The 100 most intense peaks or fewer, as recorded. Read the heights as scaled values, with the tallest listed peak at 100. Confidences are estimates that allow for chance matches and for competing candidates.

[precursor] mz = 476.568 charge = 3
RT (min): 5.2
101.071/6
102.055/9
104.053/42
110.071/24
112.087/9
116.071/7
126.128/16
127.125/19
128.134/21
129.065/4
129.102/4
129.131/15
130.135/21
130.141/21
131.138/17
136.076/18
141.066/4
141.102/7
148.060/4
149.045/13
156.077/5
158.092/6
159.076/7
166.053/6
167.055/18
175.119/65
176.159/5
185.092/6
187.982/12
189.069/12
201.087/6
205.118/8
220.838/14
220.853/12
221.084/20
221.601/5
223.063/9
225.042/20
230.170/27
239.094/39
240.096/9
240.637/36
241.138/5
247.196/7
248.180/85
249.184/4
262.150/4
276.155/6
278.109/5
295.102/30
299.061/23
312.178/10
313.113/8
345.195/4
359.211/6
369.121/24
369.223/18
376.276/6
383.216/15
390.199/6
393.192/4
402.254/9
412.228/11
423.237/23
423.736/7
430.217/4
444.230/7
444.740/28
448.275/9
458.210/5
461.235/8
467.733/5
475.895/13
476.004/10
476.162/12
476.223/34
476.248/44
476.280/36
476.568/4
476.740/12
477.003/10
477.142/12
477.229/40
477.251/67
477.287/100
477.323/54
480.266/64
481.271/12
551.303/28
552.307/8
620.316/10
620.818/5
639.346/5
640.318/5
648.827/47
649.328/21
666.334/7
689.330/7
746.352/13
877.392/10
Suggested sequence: [TMT6plex]-MGASEGDAPAHR (99%)
PTMs: a TMT 6/10/11-plex tag on the N-terminus
Chemical formula: C55[13C]4H95N18[15N]O20S
Calculated mass: 1426.6826 Da
Share of listed intensity explained: 30%
Backbone bonds with an ion: 6 of 11
Source protein: Ribosomal RNA small subunit methyltransferase H (rsmH, A0ABX6NKR9)
Species: Oceanidesulfovibrio marinus
Observed mass: 1426.682 Da
Order not shown by the fragments: M1-G6
Explained peaks: 175.119 [y(1)], 312.178 [y(2)], 383.216 [y(3)], 480.266 [y(4)], 240.637 [y(4)(2+)], 551.303 [y(5)], 276.155 [y(5)(2+)], 666.334 [y(6)], 877.392 [b(7)], 158.092 [y(1)-NH3], 476.568 [prec(3+)], 102.055 [immonium E], 104.053 [immonium M], 110.071 [immonium H], 112.087 [immonium R-NH3], 230.170 [whole tag], 126.128 [reporter], 127.125 [reporter], 128.134 [reporter], 129.131 [reporter], 130.135 [reporter], 130.141 [reporter], 131.138 [reporter], 241.138 [y(4)(2+) iso1], 481.271 [y(4) iso1], 552.307 [y(5) iso1]

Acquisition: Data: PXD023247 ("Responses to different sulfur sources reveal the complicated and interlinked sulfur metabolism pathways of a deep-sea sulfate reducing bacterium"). The origin of the sample is Oceanidesulfovibrio marinus. Experimental condition: run type: fraction series; strain: CS1; material: cells. Digestion of the proteins employed trypsin. Peptides were fragmented with HCD and the spectra were recorded on Q Exactive Plus.